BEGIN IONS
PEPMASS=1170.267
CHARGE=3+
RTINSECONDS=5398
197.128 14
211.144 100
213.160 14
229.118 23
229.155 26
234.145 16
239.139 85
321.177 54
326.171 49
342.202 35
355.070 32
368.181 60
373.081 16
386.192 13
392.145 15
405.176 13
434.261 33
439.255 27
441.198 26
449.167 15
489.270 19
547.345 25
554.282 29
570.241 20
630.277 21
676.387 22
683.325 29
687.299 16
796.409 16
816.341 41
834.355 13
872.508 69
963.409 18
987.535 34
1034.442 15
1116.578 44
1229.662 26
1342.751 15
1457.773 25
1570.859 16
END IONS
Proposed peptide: [+42.0106]-TIEFDGEFAADVLVEFLLDLIEDPVEIISSK - probable, 90%
Mods: acetylation on the N-terminus
Elemental formula: C162H250N32O54
Theoretical neutral mass: 3507.7800 Da
Cleavages seen: 14 of 30
Protein: Calsequestrin-2 (CASQ2, O14958)
Protein positions: 122-152
Species: Homo sapiens
Observed mass: 3507.779 Da
Stretches of unproven order: T1-E3, F4-E7, F8-L17, P24-V25, S30-K31
Assigned peaks: 239.139 (b2-H2O); 872.508 (y8); 368.181 (b3-H2O); 321.177 (y3); 326.171 (internal PVE); 1116.578 (y10); 816.341 (b7-H2O); 342.202 (internal LVE); 987.535 (y9); 434.261 (y4); 439.255 (internal PVEI); 229.155 (a2); 1229.662 (y11); 441.198 (internal EDPV); 547.345 (y5); 1457.773 (y13); 229.118 (internal VE); 676.387 (y6); 630.277 (b5-H2O); 489.270 (internal LVEF); 963.409 (b8-H2O); 1570.859 (y14); 234.145 (y2); 687.299 (b6-H2O); 1342.751 (y12); 449.167 (internal EFDG); 392.145 (internal EFD); 1034.442 (b9-H2O); 197.128 (internal PV); 213.160 (internal VL); 834.355 (b7); 405.176 (internal GEFA); 386.192 (b3)

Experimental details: Sampled organism(s): Homo sapiens. Sample conditions: clinical group: histologically normal; time: fetal; material: heart; extract: SDS-PAGE gel protein fractionation; method: gel fractionation, LTQ Orbitrap Velos; fraction: 16. Protein digestion was performed with trypsin. Precursor fragmentation: HCD.